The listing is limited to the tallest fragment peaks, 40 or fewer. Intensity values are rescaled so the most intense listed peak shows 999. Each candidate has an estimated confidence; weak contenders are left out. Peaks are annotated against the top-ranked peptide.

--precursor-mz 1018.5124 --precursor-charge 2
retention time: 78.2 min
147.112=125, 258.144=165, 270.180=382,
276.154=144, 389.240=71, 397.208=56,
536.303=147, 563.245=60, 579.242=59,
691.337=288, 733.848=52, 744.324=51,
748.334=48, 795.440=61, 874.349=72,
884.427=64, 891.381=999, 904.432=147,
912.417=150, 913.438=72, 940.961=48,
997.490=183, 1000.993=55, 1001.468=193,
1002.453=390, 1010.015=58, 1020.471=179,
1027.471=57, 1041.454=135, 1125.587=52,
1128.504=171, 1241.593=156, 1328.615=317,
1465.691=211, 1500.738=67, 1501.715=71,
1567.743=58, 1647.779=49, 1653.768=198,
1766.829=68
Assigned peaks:
* 270.18 = b3
* 1328.62 = y12
* 1465.69 = y13
* 1653.77 = y15
* 1128.50 = y10
* 258.14 = y2-H2O
* 1241.59 = y11
* 912.42 = y8
* 536.30 = y4
* 276.15 = y2
* 147.11 = y1
* 389.24 = y3
* 1766.83 = y16
* 1500.74 = b15
* 795.44 = b8
* 1010.02 = p-NH3^2
* 1027.47 = y9
* 1647.78 = b16
Candidates:
1. GVIISTHSLTDSSSDFLEK, 0.99
Modified residues: none
Theoretical neutral mass: 2035.0110 Da
Explained intensity: 44%
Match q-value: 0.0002
Protein match: Senataxin (Setx, A0A8I5ZYQ6)
Location: 734-752
Species: Rattus norvegicus

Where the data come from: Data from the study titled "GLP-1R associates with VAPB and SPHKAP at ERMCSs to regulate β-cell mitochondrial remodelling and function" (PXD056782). Organism(s): Rattus norvegicus. Experimental condition: material: beta cell line (insulinoma cells); extract: anti-FLAG co-immunoprecipitate, on-bead tryptic digest. Proteolysis was carried out with trypsin. Peptides were fragmented with HCD and the spectra were recorded on Q Exactive.